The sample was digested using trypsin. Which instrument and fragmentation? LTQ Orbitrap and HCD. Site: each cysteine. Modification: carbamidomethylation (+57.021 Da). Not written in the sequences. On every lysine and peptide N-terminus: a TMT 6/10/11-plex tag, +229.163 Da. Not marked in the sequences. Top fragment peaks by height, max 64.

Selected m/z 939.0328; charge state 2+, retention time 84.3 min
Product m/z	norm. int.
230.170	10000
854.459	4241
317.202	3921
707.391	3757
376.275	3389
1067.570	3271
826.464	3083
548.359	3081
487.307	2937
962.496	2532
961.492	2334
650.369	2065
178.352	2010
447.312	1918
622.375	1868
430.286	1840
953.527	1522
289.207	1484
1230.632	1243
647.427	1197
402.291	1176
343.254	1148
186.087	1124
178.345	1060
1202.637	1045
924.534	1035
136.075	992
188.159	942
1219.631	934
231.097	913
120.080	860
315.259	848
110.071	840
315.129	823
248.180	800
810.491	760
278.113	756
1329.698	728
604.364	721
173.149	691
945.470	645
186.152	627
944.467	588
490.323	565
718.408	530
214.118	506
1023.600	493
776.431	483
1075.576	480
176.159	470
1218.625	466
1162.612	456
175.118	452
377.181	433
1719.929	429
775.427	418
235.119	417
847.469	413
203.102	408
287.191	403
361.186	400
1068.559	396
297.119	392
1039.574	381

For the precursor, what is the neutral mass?
The m/z less the proton mass (1.00728), all multiplied by 2, is 1876.051 Da.

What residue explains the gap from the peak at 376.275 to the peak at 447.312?
Peak-to-peak difference 71.037; matches alanine (A), residue mass 71.037.

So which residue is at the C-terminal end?
That is lysine (K).

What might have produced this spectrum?
#1 SLGYGFVNYVTAK - 0.99

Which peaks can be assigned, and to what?
120.080 -> F immonium | 136.075 -> Y immonium | 214.118 -> int VN | 230.170 -> cleaved tag | 278.113 -> int NY | 289.207 -> a1 | 317.202 -> b1 | 361.186 -> int FVN | 376.275 -> y1 | 377.181 -> int VNY | 402.291 -> a2 | 430.286 -> b2 | 447.312 -> y2 | 487.307 -> b3 | 548.359 -> y3 | 622.375 -> a4 | 647.427 -> y4 | 650.369 -> b4 | 707.391 -> b5 | 810.491 -> y5 | 826.464 -> a6 | 854.459 -> b6 | 924.534 -> y6 | 953.527 -> b7 | 1023.600 -> y7 | 1039.574 -> a8 | 1067.570 -> b8 | 1202.637 -> a9 | 1230.632 -> b9 | 1329.698 -> b10

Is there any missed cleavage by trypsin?
Zero.

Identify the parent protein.
ELAV-like protein 1 (ELAVL1, Q15717, Homo sapiens), residues 60 to 72; the same sequence is also encoded elsewhere (other genes: 1).

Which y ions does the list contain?
y1, y2, y3, y4, y5, y6 and y7.